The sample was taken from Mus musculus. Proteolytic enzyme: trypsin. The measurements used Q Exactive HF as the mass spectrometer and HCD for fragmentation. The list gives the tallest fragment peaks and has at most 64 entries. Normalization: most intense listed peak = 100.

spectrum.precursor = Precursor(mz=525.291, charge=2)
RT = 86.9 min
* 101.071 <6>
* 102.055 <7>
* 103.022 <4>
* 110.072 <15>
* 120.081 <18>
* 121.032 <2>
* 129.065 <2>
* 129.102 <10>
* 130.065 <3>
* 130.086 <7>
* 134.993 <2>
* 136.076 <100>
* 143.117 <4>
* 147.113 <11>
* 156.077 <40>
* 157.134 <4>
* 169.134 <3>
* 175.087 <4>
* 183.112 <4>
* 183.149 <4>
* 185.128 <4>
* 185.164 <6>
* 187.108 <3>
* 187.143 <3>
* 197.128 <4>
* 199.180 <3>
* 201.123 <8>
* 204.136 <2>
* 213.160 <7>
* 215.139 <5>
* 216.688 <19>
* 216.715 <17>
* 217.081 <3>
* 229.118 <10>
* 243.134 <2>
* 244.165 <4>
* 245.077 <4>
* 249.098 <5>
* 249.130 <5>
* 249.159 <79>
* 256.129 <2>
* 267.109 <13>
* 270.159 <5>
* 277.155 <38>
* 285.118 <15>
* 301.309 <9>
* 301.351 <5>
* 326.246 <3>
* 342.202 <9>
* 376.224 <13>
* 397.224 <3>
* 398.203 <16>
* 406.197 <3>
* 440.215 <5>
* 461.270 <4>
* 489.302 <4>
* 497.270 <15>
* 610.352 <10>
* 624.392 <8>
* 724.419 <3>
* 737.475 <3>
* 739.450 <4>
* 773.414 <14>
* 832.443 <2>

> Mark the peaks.
156.077 (y1 +H), 285.118 (y2 +E), 398.203 (y3 +L), 497.270 (y4 +V), 610.352 (y5 +L), 773.414 (y6 +Y), 277.155 (b2 +YL), 440.215 (b3 +Y), 267.109 (y2-H2O), 249.159 (a2), 185.164 (int(LV-CO)), 213.160 (int(LV)), 215.139 (int(LE-CO)), 243.134 (int(LE)), 342.202 (int(VLE)), 376.224 (int(YLV)), 489.302 (int(LYLV)), 102.055 (imm(E)), 110.072 (imm(H)), 136.076 (imm(Y))

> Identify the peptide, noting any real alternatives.
YLYLVLEH
Confidence in the match: highly likely, 90%

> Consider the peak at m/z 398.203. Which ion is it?
Peak at m/z 398.203, assigned y3: the last 3 residues (LEH), charge 1+.